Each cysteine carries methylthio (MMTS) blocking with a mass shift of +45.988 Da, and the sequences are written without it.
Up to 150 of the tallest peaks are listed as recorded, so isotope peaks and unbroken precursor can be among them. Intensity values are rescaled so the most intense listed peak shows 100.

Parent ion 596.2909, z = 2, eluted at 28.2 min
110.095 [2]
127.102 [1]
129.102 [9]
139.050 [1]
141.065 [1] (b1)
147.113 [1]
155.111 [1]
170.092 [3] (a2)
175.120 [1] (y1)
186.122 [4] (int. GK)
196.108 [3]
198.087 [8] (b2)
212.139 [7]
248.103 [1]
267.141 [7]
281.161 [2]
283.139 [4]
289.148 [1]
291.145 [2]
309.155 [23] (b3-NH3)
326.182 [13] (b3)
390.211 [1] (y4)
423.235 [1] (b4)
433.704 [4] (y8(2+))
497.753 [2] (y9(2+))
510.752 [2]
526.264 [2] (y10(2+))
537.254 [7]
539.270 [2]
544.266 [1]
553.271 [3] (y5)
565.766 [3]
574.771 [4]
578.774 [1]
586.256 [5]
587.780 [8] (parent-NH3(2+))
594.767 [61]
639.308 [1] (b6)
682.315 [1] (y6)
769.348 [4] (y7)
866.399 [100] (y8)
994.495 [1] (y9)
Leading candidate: [Delta:H(2)C(2)]-NGKPSEYTGGR
Est. probability: 75%
Other possibilities: n/a

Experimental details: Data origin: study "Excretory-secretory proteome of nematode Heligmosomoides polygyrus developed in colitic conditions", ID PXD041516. Source species: Heligmosomoides polygyrus bakeri. Recorded for this sample: material: excretory-secretory products; time: L4 stage (6 days post infection). For digestion, trypsin was used. Measurements were performed with LTQ Orbitrap Elite as the instrument.